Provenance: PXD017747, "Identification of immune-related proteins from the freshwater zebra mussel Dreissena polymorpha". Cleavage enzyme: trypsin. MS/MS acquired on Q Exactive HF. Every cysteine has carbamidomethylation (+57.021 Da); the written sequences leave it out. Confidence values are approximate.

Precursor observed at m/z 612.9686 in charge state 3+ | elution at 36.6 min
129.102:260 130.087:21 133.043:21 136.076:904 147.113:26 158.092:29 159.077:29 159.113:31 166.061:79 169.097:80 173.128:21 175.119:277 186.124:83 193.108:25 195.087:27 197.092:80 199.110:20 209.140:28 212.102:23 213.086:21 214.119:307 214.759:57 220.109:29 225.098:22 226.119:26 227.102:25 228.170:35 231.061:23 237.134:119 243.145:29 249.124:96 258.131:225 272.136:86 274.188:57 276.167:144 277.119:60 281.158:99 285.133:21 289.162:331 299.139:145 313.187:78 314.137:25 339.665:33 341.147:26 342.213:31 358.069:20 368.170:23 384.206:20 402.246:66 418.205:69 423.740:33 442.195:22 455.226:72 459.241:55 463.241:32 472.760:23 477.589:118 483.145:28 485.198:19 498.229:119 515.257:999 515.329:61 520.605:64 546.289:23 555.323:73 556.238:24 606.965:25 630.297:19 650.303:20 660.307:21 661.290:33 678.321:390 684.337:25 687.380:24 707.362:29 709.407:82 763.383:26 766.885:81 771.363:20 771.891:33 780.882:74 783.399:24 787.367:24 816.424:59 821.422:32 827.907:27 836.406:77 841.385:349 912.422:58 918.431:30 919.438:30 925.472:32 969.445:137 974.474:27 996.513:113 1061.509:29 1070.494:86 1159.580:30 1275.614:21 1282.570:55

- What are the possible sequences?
  VNVKNPDTGAYYPENR
Posterior probability: 0.99

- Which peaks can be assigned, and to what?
  136.076 is imm(Y), 158.092 is y1-NH3, 159.077 is internal-TG, 175.119 is y1, 186.124 is a2, 197.092 is b2-NH3, 199.110 is internal-PE-CO, 212.102 is internal-NP, 213.086 is internal-PD, 214.119 is b2, 227.102 is internal-PE, 228.170 is internal-VK, 243.145 is internal-KN, 249.124 is y4-H2O++, 258.131 is y4++, 272.136 is y2-NH3, 289.162 is y2, 313.187 is b3, 314.137 is internal-PDT, 339.665 is y5++, 341.147 is internal-PEN, 342.213 is internal-NVK, 384.206 is b7++, 418.205 is y3, 442.195 is internal-PDTGA, 455.226 is internal-KNPD, 463.241 is b9++, 498.229 is y4-NH3, 515.257 is y4, 555.323 is b5, 606.965 is precursor-H2O+++, 660.307 is y5-H2O, 661.290 is y5-NH3, 678.321 is y5, 841.385 is y6, 912.422 is y7, 925.472 is b9, 969.445 is y8, 996.513 is b10, 1070.494 is y9, 1159.580 is b11, 1282.570 is y11